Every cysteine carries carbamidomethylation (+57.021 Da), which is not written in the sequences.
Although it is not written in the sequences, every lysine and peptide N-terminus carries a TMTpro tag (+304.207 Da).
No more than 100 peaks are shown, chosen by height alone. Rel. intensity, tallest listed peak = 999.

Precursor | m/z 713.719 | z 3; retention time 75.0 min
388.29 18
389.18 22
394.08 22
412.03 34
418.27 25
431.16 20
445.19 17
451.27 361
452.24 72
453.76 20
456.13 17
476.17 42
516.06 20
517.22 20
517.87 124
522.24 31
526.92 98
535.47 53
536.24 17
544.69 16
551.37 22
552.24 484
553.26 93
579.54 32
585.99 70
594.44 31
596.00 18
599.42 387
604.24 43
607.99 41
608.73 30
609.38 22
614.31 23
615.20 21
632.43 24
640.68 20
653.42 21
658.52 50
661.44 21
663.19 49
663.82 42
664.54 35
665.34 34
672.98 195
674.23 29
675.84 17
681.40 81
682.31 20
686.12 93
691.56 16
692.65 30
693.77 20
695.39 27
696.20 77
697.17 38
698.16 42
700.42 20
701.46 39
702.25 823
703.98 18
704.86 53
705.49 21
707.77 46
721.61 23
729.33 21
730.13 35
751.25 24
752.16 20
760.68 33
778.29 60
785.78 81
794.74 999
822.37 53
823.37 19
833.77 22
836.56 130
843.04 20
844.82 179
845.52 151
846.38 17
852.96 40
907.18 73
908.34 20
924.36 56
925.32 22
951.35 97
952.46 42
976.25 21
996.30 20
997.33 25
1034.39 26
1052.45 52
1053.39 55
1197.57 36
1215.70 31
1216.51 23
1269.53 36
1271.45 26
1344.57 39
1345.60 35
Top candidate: LSVFAETYENETK
Reliability: 0.99
Share of listed intensity explained: 54%
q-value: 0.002
Protein: Dysferlin (DYSF, O75923)
Position in protein: 875-887
Precursor neutral mass: 2138.135 Da
Fragment ions:
794.74  b11 2+
552.24  y2
599.42  b8-H2O 2+
451.27  y1
672.98  b9 2+
844.82  b12 2+
517.87  b7-H2O 2+
526.92  b7 2+
951.35  b6
686.12  y9-H2O 2+ or y9-NH3 2+
553.26  y2 isotope
785.78  b11-H2O 2+ or b11-NH3 2+
681.40  y3
452.24  y1 isotope
924.36  y5
822.37  b5
1052.45  b7
604.24  b3
952.46  b6 isotope
1344.57  b9
1345.60  b9 isotope
1215.70  b8
418.27  b1
751.25  b4
1216.51  b8 isotope
925.32  y5 isotope
682.31  y3 isotope
823.37  b5 isotope

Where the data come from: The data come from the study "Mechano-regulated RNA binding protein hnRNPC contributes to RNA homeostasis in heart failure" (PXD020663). Sample: Homo sapiens. Proteolysis was carried out with trypsin. Acquired on Orbitrap Fusion Lumos with CID. Fragment masses are of low resolution, good to about 0.5 m/z.